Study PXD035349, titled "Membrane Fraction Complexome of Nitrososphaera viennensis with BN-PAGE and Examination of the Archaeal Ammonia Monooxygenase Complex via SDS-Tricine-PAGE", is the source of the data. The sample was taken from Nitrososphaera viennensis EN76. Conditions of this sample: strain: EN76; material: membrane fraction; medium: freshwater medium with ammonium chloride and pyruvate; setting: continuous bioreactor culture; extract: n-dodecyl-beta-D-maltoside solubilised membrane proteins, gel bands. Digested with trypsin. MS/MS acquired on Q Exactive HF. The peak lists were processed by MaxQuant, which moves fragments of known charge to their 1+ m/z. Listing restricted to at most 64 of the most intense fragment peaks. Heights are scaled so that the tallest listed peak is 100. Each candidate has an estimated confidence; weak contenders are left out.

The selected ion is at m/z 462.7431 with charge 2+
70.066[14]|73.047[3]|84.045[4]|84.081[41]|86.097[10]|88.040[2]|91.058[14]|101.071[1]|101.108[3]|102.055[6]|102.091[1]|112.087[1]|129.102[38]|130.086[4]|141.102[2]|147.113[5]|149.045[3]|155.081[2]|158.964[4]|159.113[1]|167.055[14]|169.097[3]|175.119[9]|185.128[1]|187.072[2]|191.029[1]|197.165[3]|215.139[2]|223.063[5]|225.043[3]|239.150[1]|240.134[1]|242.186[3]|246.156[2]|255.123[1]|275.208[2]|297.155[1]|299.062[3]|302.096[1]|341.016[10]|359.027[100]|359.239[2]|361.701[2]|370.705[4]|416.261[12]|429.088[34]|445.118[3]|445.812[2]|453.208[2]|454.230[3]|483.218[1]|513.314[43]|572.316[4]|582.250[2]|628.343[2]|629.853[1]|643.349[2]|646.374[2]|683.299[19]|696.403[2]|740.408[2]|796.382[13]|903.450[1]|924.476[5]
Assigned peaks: 175.119 [y1 +R]; 453.208 [y3 +YD]; 582.250 [y4 +E]; 683.299 [y5 +T]; 796.382 [y6 +L]; 242.186 [b2 +KL]; 101.108 [a1]; 454.230 [precursor-NH3^2]; 924.476 [precursor]; 84.045 [Imm-E-H2O]; 84.081 [Imm-K-NH3]; 86.097 [Imm-L/I]; 88.040 [Imm-D]; 102.055 [Imm-E]; 112.087 [Imm-R-NH3]
Likeliest peptide: KLTEYDR, fairly high
Precursor mass error: +0.4 ppm; Matched intensity: 25%; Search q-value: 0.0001; Protein's organism: Nitrososphaera viennensis